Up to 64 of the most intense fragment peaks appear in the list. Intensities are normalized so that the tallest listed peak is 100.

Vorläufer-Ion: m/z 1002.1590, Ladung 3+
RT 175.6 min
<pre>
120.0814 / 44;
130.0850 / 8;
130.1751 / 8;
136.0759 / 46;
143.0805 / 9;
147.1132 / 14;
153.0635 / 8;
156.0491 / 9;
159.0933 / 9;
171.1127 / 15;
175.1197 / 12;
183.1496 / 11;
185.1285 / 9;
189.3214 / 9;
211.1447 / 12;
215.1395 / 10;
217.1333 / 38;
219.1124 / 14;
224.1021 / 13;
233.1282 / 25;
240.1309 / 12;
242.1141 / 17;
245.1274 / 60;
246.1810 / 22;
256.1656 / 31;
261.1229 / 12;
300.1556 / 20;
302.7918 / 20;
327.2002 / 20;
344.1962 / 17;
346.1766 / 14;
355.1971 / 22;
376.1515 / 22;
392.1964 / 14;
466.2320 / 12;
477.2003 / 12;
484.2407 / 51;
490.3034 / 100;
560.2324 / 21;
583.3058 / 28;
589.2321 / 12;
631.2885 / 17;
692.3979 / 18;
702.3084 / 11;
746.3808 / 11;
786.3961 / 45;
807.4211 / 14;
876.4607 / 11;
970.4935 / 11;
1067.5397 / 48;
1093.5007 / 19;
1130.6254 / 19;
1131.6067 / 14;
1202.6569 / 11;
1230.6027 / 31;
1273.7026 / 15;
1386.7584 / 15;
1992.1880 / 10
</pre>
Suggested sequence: AALADMEPFFPSGLEVVYPYDTTPFVK (prob. 0.99)
Formula: C143H206N28O41S; Precursor mass error: -2.1 ppm; Share of listed intensity explained: 57%; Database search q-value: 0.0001; Source protein: Efflux pump membrane transporter (acrB, B4EU69); Observed mass: 3003.455 Da; Residues whose order the peaks leave open: D5-E7, P8-F10, P11-V17, P24-F25
Assigned peaks:
120.0814 immonium F
130.0850 y1-NH3
136.0759 immonium Y
143.0805 b2
147.1132 y1
224.1021 int. PSG-H2O
242.1141 int. PSG
246.1810 y2
256.1656 b3
300.1556 int. LAD
327.2002 b4
344.1962 int. PFV
346.1766 int. TPF
355.1971 int. PSGL
376.1515 int. PYD
392.1964 int. PFF
477.2003 int. PYDT
484.2407 int. PSGLE
490.3034 y4
583.3058 int. PSGLEV
692.3979 y6
702.3084 b7
807.4211 y7
970.4935 y8
1067.5397 y9
1093.5007 b10
1230.6027 y10

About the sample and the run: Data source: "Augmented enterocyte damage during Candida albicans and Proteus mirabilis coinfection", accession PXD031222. The study's record names Candida albicans and Proteus mirabilis HI4320. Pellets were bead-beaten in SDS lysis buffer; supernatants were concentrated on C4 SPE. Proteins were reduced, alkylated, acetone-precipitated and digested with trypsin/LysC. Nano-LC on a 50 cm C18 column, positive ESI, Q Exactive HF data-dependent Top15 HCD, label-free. Recorded for this sample: strain: HI4320; medium: KBM cell culture medium; treatment: none (unconditioned medium); time: 5 h. The protease here was trypsin. MS used: Q Exactive HF.